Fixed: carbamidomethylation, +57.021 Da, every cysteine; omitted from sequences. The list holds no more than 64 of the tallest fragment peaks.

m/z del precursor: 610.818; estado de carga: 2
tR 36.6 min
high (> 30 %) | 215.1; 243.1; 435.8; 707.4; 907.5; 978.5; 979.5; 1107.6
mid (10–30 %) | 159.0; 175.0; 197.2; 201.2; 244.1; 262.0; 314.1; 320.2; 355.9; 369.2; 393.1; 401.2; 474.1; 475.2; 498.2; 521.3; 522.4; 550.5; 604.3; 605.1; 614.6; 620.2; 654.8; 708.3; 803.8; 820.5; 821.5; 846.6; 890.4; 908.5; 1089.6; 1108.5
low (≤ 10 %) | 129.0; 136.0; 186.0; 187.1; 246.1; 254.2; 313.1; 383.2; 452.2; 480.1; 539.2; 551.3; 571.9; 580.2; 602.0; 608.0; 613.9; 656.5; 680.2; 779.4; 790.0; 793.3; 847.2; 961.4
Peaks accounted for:
y1	175.0
y2	262.0
y3	393.1
y4	521.3
y5	620.2
y6	707.4
y7	820.5
y8	907.5
y9	978.5
y10	1107.6
b2	243.1
b3	314.1
b4	401.2
y10-H2O	1089.6
b4-H2O	383.2
a2	215.1
precursor-H2O++	602.0
y6 13C	708.3
y7 13C	821.5
y8 13C	908.5
y9 13C	979.5
y10 13C	1108.5
Peptide matches:
1) IEASLSVQMSR | 0.99
Molecular formula: C50H89N15O18S
Share of listed intensity explained: 58%
Bond coverage: 10 of 10
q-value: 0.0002
Source protein: Protein-cysteine N-palmitoyltransferase HHAT-like protein (HHATL, Q9HCP6)
Position in protein: 415-425
Order not shown by the fragments: none

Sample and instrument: Sample source (organism): Homo sapiens. Recorded for this sample: material: skeletal muscle biopsy; clinical group: healthy (no neuromuscular disorder); extract: whole tissue protein lysate, tryptic digest. Protein digestion was performed with trypsin. The instrument in this experiment was Orbitrap Fusion Lumos; ions were fragmented by HCD. Fragments were measured at unit resolution, so match them within 0.5 m/z.